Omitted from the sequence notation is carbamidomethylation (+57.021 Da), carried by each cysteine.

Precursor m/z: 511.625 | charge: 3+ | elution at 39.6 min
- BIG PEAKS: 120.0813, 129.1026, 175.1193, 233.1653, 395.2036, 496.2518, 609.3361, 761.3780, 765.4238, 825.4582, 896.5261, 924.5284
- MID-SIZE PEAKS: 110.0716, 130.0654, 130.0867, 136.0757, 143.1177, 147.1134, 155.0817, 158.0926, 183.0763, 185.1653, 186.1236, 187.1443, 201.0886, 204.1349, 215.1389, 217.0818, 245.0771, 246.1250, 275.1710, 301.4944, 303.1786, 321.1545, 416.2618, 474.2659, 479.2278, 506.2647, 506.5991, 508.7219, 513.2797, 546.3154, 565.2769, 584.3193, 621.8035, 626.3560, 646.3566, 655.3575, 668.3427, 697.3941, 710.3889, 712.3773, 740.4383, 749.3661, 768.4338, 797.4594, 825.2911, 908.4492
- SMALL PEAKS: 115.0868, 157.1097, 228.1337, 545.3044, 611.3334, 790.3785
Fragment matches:
| m/z | ion |
|---|---|
| 175.1193 | y1 |
| 395.2036 | y3 |
| 496.2518 | y4 |
| 609.3361 | y5 |
| 765.4238 | y7 |
| 710.3889 | y13 2+ |
| 228.1337 | b2 |
| 626.3560 | b5 |
| 697.3941 | b6 |
| 768.4338 | b7 |
| 825.4582 | b8 |
| 924.5284 | b9 |
| 157.1097 | y1-H2O |
| 158.0926 | y1-NH3 |
| 321.1545 | y2-NH3 |
| 479.2278 | y4-NH3 |
| 740.4383 | a7 |
| 797.4594 | a8 |
| 896.5261 | a9 |
| 183.0763 | internal EA-H2O |
| 187.1443 | internal IT-CO |
| 201.0886 | internal EA |
| 215.1389 | internal IT |
| 513.2797 | internal NRLE |
| 136.0757 | immonium Y |
Candidates, best first:
1. INRLEAAGVITGYR (confident, 99%)
Matched intensity: 55%; Protein's organism: Streptomyces peucetius; Measured neutral mass: 1531.853 Da

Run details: The biological material was derived from Streptomyces peucetius subsp. caesius. Enzyme used for proteolysis: trypsin. Acquired on Q Exactive HF with HCD.